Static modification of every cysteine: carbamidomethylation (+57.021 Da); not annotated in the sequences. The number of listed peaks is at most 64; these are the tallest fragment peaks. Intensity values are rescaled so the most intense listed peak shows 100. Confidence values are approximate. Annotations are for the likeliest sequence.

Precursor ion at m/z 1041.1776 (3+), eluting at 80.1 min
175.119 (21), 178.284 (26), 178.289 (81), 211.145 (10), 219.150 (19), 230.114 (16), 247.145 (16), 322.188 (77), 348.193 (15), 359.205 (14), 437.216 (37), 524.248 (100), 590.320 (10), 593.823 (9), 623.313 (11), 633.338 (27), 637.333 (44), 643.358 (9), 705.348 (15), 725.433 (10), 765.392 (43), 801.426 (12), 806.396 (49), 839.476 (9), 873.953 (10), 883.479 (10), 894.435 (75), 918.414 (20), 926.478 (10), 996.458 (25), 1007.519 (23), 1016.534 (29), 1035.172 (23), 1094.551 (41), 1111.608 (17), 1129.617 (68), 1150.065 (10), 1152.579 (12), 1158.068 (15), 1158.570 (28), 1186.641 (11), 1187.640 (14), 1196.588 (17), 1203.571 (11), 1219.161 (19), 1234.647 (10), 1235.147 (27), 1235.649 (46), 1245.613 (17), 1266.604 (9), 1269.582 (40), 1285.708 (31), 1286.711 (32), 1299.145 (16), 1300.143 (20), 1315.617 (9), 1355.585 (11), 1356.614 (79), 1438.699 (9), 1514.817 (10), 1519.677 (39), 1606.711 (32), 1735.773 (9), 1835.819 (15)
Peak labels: no ion series assigned
Match: no reliable match
Neutral mass: 3120.511 Da

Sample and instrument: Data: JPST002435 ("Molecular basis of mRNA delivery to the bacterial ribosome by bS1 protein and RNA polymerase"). Biological source: Escherichia coli. Experimental condition: fraction: peptide SEC fraction 6. Proteolysis: trypsin. The spectra come from Orbitrap Fusion Lumos, and fragmentation was by HCD.